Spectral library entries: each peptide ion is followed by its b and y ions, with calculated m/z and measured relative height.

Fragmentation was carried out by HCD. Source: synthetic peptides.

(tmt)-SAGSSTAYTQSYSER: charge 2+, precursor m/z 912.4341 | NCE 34
175.119 (100) "y1+"
304.162 (11) "y2+"
317.202 (89) "b1+"
388.239 (56) "b2+"
391.194 (15) "y3+"
445.261 (32) "b3+"
532.293 (36) "b4+"
554.257 (14) "y4+"
619.325 (29) "b5+"
641.289 (25) "y5+"
720.373 (44) "b6+"
769.348 (20) "y6+"
791.410 (81) "b7+"
870.395 (34) "y7+"
954.473 (73) "b8+"
1033.458 (30) "y8+"
1055.521 (33) "b9+"
1104.496 (31) "y9+"
1183.579 (29) "b10+"
1205.543 (22) "y10+"
1270.611 (17) "b11+"
1292.575 (27) "y11+"
1379.607 (18) "y12+"
1433.675 (7) "b12+"
1436.629 (46) "y13+"
1507.666 (36) "y14+"
1649.749 (18) "b14+"

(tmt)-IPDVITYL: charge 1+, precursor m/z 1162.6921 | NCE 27
295.165 (2) "y2+"
343.254 (100) "b1+"
440.307 (4) "b2+"
555.334 (69) "b3+"
654.402 (52) "b4+"
767.486 (77) "b5+"
820.445 (48) "y7+"
868.534 (47) "b6+"
1031.597 (39) "b7+"

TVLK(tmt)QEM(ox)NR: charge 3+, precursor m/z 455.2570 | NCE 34
175.119 (7) "y1+"
201.123 (39) "b2+"
289.162 (3) "y2+"
314.207 (2) "b3+"
336.236 (2) "b4++"
347.153 (1) "y5++"
436.197 (10) "y3+"
525.782 (50) "y6++"
565.240 (12) "y4+"
582.324 (100) "y7++"
631.858 (5) "y8++"
671.465 (3) "b4+"
693.298 (17) "y5+"

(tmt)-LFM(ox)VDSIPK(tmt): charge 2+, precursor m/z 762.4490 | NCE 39
343.254 (34) "b1+"
376.276 (10) "y1+"
473.328 (100) "y2+"
490.323 (18) "b2+"
586.413 (5) "y3+"
637.358 (4) "b3+"
673.445 (15) "y4+"
736.427 (1) "b4+"
788.472 (10) "y5+"
851.453 (4) "b5+"
887.540 (3) "y6+"
938.485 (5) "b6+"
1051.570 (2) "b7+"

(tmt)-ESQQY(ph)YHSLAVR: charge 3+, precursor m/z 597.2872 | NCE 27
175.119 (45) "y1+"
274.187 (11) "y2+"
341.703 (54) "y6++"
345.224 (17) "y3+"
423.235 (14) "y7++"
446.245 (7) "b2+"
458.309 (30) "y4+"
544.750 (11) "y8++"
545.341 (100) "y5+"
574.303 (21) "b3+"
623.261 (96) "b7++"
666.777 (38) "b8++"
682.399 (53) "y6+"
702.362 (44) "b4+"
723.319 (14) "b9++"
758.837 (40) "b10++"
808.371 (21) "b11++"
845.463 (29) "y7+"
945.392 (28) "b5+"
1108.455 (23) "b6+"

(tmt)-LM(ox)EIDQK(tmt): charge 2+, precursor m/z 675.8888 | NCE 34
343.254 (50) "b1+"
376.276 (22) "y1+"
504.334 (100) "y2+"
619.361 (22) "y3+"
732.445 (11) "y4+"
847.443 (17) "b5+"
861.488 (6) "y5+"

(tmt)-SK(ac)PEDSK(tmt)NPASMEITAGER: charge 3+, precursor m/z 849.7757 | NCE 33
175.119 (43) "y1+"
304.162 (2) "y2+"
317.202 (18) "b1+"
361.183 (6) "y3+"
432.220 (6) "y4+"
487.308 (56) "b2+"
533.268 (9) "y5+"
581.282 (2) "y11++"
636.864 (27) "b7++"
646.352 (18) "y6+"
693.885 (65) "b8++"
713.403 (8) "b4+"
742.411 (5) "b9++"
775.394 (7) "y7+"
777.930 (22) "b10++"
816.932 (6) "y13++"
821.446 (16) "b11++"
828.430 (70) "b5+"
860.448 (100) "y14++"
886.966 (6) "b12++"
906.435 (7) "y8+"
915.462 (2) "b6+"
917.962 (9) "y15++"
951.488 (22) "b13++"
993.467 (10) "y9+"
1008.030 (9) "b14++"
1031.010 (32) "y17++"
1058.553 (5) "b15++"
1064.504 (4) "y10+"
1094.072 (2) "b16++"
1116.062 (5) "y18++"
1122.583 (2) "b17++"
1161.557 (25) "y11+"
1187.104 (15) "b18++"
1275.600 (6) "y12+"